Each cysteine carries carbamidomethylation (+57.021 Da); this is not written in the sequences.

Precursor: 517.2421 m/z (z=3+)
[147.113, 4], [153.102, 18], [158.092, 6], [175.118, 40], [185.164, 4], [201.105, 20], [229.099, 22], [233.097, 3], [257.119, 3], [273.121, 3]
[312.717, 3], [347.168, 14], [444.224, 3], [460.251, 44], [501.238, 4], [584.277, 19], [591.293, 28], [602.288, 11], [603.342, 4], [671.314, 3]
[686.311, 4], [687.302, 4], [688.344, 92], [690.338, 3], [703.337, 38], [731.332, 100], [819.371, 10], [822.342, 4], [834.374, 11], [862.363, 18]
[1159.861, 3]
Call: REGTGTEMPMIGDR
Match probability: 99%
Also possible: nothing close
Molecular formula: C61H104N20O23S2 | Theoretical neutral mass: 1548.7025 Da | Precursor mass error: +1.3 ppm | Explained intensity: 88% | Bonds covered: 9 of 13 | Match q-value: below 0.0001 | Protein match: Peptidyl-prolyl cis-trans isomerase FKBP4 (FKBP4, Q02790)
Explained peaks:
[147.113, 4] = ?, [153.102, 18] = ?, [158.092, 6] = y1-NH3, [175.118, 40] = y1, [185.164, 4] = ?, [201.105, 20] = MP-CO internal, [229.099, 22] = MP internal, [233.097, 3] = ?, [257.119, 3] = ?, [273.121, 3] = y2-NH3
[312.717, 3] = ?, [347.168, 14] = y3, [444.224, 3] = b4, [460.251, 44] = y4, [501.238, 4] = b5, [584.277, 19] = b6-H2O, [591.293, 28] = y5, [602.288, 11] = b6, [603.342, 4] = ?, [671.314, 3] = y6-NH3
[686.311, 4] = ?, [687.302, 4] = ?, [688.344, 92] = y6, [690.338, 3] = ?, [703.337, 38] = a7, [731.332, 100] = b7, [819.371, 10] = ?, [822.342, 4] = ?, [834.374, 11] = a8, [862.363, 18] = b8
[1159.861, 3] = ?

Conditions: The biological material was derived from Homo sapiens. Sample conditions: material: primary meningeal cells; extract: tryptic digest, total proteome. The protease here was trypsin. Instrument for these spectra: Q Exactive HF.